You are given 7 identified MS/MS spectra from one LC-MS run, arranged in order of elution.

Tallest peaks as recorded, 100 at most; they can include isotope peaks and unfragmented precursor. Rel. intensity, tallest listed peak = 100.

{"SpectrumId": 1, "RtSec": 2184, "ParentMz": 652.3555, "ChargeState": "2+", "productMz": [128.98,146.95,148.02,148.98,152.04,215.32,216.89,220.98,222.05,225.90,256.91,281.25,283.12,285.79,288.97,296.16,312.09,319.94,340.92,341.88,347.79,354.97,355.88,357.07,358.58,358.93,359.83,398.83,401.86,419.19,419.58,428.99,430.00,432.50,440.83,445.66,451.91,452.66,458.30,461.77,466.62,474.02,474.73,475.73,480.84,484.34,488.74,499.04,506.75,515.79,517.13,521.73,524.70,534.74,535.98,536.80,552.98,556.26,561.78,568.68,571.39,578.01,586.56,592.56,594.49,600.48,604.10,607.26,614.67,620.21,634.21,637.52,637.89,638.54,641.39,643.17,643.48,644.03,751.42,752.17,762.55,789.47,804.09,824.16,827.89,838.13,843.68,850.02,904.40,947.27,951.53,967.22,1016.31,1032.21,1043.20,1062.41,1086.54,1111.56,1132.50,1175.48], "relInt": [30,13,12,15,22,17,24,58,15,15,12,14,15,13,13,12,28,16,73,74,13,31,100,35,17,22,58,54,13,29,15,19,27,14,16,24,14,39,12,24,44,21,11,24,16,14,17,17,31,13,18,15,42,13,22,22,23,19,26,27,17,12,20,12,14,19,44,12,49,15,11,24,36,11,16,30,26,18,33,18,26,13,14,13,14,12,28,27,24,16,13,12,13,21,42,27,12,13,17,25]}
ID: KNNPVM(+15.99)TTIAAK (confident)
Precursor error: -0.1 ppm
Fragment assignments: 128.98 -> y1-H2O; 146.95 -> y1; 225.90 -> b2-NH3; 288.97 -> y3; 535.98 -> b5-NH3; 552.98 -> b5; 604.10 -> y6; 643.17 -> precursor-H2O²⁺; 751.42 -> y7; 947.27 -> y9; 1086.54 -> b10; 1175.48 -> y11

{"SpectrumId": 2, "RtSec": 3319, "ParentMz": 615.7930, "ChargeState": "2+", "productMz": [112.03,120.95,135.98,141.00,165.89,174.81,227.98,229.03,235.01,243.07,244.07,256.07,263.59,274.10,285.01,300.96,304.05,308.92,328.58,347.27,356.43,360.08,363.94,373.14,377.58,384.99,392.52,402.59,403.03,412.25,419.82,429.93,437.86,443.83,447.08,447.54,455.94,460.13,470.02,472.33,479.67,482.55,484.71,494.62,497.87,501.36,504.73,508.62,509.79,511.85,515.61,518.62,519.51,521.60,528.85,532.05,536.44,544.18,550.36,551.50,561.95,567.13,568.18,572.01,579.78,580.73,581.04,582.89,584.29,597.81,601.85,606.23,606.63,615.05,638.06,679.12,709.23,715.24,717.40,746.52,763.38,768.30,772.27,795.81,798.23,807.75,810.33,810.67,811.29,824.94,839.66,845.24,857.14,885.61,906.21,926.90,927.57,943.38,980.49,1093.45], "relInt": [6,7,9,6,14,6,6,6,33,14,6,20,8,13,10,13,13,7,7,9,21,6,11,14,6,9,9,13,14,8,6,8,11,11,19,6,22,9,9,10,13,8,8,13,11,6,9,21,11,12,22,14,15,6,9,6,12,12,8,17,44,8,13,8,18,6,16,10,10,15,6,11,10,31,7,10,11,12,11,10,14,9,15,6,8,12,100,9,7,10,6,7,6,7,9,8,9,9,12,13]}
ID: DASM(+15.99)PGPADVVR (confident)
Precursor error: +0.3 ppm
Fragment assignments: 256.07 -> b3-H2O or y2-H2O; 274.10 -> y2 or b3; 328.58 -> y6²⁺; 373.14 -> y3; 403.03 -> b4-H2O; 606.63 -> precursor-H2O²⁺; 810.33 -> y8

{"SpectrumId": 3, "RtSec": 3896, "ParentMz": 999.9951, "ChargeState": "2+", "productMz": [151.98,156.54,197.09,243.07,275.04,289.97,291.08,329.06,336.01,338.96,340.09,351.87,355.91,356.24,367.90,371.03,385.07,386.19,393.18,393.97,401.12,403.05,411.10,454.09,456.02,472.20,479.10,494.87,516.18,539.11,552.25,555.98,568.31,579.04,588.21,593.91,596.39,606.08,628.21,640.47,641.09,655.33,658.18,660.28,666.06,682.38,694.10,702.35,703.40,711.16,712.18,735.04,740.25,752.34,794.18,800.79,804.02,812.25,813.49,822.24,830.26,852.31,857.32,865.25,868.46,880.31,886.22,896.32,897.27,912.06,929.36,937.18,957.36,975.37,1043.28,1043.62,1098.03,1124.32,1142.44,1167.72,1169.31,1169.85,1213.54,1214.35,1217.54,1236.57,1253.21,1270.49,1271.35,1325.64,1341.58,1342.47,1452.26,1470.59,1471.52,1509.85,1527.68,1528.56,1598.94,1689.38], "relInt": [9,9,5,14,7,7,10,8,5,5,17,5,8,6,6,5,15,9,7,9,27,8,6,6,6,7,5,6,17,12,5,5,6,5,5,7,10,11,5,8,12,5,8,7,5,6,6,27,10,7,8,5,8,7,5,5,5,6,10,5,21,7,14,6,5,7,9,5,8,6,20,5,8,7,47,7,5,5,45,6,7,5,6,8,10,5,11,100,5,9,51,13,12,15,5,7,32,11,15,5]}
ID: ASNQAGEAGAVNVQGEIQQK (confident)
Precursor error: -0.5 ppm
Fragment assignments: 275.04 -> y2; 385.07 -> y3-H2O; 401.12 -> b4; 403.05 -> y3; 454.09 -> b5-H2O; 472.20 -> b5; 516.18 -> y4; 628.21 -> y5-NH3; 641.09 -> b7-NH3; 658.18 -> b7; 702.35 -> y6; 703.40 -> y6 13C; 711.16 -> b8-H2O; 712.18 -> b8-NH3; 812.25 -> y7-H2O; 830.26 -> y7; 857.32 -> b10; 929.36 -> y8; 1043.28 -> y9; 1142.44 -> y10; 1169.31 -> b13; 1213.54 -> y11; 1270.49 -> y12; 1271.35 -> y12 13C; 1341.58 -> y13; 1342.47 -> y13 13C; 1470.59 -> y14; 1471.52 -> y14 13C; 1527.68 -> y15; 1528.56 -> y15 13C; 1598.94 -> y16

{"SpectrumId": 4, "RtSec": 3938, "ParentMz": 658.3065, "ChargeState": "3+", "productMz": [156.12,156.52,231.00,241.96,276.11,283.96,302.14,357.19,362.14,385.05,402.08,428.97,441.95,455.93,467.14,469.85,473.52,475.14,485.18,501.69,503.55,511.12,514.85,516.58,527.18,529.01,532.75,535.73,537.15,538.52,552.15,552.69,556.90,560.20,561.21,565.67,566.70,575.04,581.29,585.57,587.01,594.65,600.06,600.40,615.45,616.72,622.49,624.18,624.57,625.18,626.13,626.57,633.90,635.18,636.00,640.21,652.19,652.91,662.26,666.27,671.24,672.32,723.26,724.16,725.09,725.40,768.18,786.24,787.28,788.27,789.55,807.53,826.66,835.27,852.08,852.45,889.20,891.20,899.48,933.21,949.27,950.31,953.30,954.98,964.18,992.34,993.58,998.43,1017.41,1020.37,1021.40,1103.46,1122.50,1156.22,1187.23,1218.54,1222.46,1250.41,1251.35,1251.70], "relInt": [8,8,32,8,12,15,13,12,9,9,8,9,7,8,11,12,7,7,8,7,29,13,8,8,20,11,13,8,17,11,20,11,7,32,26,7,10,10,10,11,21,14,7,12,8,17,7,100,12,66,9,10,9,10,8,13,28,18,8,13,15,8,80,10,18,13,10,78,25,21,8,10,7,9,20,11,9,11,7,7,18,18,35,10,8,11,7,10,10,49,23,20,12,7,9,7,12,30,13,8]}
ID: SRIQDADYATEVSNM(+15.99)TR (confident)
Precursor error: +1.0 ppm
Fragment assignments: 276.11 -> y2; 357.19 -> b3; 362.14 -> y6²⁺; 467.14 -> b4-H2O; 475.14 -> b8²⁺; 485.18 -> b4; 501.69 -> b9-H2O²⁺; 511.12 -> b9²⁺; 537.15 -> y4; 552.15 -> b10-H2O²⁺; 594.65 -> y10²⁺; 600.06 -> b5; 624.18 -> y5; 671.24 -> b6; 672.32 -> b6 13C; 723.26 -> y6; 724.16 -> y6 13C; 786.24 -> b7; 787.28 -> b7 13C; 835.27 -> y7-NH3; 949.27 -> b8; 953.30 -> y8; 1020.37 -> b9; 1021.40 -> b9 13C; 1250.41 -> b11; 1251.35 -> b11 13C

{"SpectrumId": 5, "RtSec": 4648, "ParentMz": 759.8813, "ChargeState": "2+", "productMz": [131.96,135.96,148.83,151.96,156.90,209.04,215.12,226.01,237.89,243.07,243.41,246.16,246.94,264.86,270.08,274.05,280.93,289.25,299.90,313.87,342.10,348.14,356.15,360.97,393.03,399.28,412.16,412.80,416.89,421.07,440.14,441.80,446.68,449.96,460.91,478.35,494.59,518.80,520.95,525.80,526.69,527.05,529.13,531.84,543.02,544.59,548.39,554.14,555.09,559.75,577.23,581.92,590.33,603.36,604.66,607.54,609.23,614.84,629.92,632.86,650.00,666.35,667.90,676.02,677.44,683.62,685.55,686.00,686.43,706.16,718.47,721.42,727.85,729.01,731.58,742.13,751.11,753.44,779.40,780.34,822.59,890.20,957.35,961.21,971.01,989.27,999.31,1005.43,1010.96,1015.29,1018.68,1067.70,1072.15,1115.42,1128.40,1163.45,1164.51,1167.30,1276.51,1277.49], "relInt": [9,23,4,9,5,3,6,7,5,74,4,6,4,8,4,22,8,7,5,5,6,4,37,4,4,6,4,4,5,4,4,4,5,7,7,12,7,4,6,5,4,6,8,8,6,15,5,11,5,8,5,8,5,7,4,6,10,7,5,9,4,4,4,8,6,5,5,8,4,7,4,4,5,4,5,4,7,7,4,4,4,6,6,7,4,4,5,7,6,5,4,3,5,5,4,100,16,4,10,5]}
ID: NQIPESAVAYGDVR (confident)
Precursor error: +0.4 ppm
Fragment assignments: 135.96 -> imm. Y; 226.01 -> b2-NH3; 243.07 -> b2; 274.05 -> y2; 356.15 -> b3; 554.14 -> a5; 609.23 -> y5; 779.40 -> y7; 1163.45 -> y11; 1164.51 -> y11 13C; 1276.51 -> y12; 1277.49 -> y12 13C

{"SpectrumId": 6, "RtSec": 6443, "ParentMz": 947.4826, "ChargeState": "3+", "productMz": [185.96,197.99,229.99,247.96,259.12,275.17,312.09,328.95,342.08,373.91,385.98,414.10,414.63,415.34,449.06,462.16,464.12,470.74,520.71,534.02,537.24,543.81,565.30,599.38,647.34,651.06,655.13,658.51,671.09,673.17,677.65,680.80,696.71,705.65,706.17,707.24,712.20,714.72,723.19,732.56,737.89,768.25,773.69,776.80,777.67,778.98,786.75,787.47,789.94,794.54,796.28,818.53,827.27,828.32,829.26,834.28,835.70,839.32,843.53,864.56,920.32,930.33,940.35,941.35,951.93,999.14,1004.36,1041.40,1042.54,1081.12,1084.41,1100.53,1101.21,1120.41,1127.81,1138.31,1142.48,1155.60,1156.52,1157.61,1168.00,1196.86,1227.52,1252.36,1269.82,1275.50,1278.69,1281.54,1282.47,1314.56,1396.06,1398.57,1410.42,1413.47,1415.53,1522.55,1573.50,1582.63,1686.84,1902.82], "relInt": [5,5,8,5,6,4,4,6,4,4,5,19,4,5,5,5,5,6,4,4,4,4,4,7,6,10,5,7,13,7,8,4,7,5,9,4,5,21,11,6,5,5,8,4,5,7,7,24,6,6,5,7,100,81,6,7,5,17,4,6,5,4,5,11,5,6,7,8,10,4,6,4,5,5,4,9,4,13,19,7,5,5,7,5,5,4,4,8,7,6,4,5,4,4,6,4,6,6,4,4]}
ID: VNGVTQPFHAETQYINTIPVEQQAR (confident)
Precursor error: +0.2 ppm
Fragment assignments: 414.10 -> y7²⁺; 599.38 -> b6; 827.27 -> y7; 940.35 -> y8; 941.35 -> precursor-H2O³⁺; 1041.40 -> y9; 1155.60 -> y10; 1281.54 -> b12; 1282.47 -> b12 13C

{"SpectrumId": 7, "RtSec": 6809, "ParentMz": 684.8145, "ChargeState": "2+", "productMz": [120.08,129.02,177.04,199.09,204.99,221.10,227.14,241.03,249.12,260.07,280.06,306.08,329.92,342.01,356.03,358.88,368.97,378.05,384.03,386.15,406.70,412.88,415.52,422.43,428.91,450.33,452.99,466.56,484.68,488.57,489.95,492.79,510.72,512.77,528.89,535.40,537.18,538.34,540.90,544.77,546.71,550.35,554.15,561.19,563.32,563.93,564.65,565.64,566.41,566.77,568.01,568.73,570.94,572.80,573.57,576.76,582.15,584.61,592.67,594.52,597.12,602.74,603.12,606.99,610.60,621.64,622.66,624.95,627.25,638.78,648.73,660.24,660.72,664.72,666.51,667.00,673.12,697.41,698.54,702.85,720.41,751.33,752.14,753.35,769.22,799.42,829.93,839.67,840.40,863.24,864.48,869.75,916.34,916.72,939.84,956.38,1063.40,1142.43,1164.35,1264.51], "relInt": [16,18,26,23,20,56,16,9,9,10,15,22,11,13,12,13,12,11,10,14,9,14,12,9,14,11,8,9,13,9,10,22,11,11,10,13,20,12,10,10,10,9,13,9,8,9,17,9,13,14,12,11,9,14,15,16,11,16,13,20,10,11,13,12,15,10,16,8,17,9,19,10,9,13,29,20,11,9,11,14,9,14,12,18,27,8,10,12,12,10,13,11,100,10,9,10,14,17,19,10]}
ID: GFTFFTNYESR (confident)
Precursor error: -0.1 ppm
Fragment assignments: 120.08 -> imm. F; 177.04 -> a2; 204.99 -> b2; 306.08 -> b3; 452.99 -> b4; 537.18 -> y4-NH3; 554.15 -> y4; 582.15 -> b5-H2O; 769.22 -> y6; 916.34 -> y7; 1063.40 -> y8; 1164.35 -> y9

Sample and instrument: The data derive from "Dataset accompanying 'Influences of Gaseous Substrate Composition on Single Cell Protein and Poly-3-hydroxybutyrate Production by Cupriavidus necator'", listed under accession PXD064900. Species: Cupriavidus necator H16. Sample conditions: strain: H16 (ATCC 17699); material: cell pellet; medium: defined minimal medium DSM 55 modified. The sample was digested using trypsin. For these measurements the instrument was Orbitrap Fusion Lumos. Fragment m/z values are accurate only to about 0.5.